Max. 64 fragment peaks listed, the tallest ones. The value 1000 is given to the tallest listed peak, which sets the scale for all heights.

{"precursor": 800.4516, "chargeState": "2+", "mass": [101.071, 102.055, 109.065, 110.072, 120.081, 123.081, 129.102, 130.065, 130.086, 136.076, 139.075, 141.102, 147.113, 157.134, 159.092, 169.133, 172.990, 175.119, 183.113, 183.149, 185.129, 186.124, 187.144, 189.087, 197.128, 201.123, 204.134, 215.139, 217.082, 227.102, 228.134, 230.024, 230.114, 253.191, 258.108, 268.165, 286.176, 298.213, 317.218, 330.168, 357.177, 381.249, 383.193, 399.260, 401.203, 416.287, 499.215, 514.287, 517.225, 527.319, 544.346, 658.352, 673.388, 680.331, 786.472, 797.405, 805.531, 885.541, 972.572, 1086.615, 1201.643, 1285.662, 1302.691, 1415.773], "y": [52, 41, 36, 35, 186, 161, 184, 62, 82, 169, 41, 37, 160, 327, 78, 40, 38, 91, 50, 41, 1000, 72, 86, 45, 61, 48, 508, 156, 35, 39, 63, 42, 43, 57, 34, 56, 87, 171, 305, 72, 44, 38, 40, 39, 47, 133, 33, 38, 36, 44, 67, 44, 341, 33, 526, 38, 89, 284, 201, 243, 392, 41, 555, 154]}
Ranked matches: {"IALTDNSVIEQVLGK": "near certain, 99%"}
PTMs: none; Molecular formula: C70H122N18O24; Precursor mass error: +0.4 ppm; Share of listed intensity explained: 82%; Backbone bonds with an ion: 13 of 14; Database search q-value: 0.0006; Observed mass: 1598.889 Da
Interpreted peaks: b2 = 185.129 | y12 = 1302.691 | y7 = 786.472 | y2 = 204.134 | y11 = 1201.643 | y6 = 673.388 | a2 = 157.134 | y3 = 317.218 | y8 = 885.541 | y10 = 1086.615 | y9 = 972.572 | y1-H2O = 129.102 | b3 = 298.213 | y1 = 147.113 | int LT = 215.139 | y13 = 1415.773 | y4 = 416.287 | int ALT = 286.176 | int LT-CO = 187.144 | y1-NH3 = 130.086 | y2-H2O = 186.124 | int LTD = 330.168 | y5 = 544.346 | int QV = 228.134 | int LT-H2O = 197.128 | int ALT-H2O = 268.165 | Imm-Q = 101.071 | int ALTD = 401.203 | int TD-CO = 189.087 | y5-NH3 = 527.319 | int EQV = 357.177 | int EQ-CO = 230.114 | Imm-E = 102.055 | y12-NH3 = 1285.662 | b4 = 399.260 | b4-H2O = 381.249 | b8-NH3 = 797.405 | b5 = 514.287 | int TD = 217.082 | int EQ = 258.108

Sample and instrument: Sample: Nicotiana benthamiana. Recorded for this sample: material: leaf; extract: streptavidin-enriched biotinylated proteins; treatment: biotin labelling; method: Q Exactive HF, top7; pooled peak list. Proteins were proteolysed with trypsin. Peaks come from MaxQuant's processed lists, in which most multiply charged fragments are given as 1+.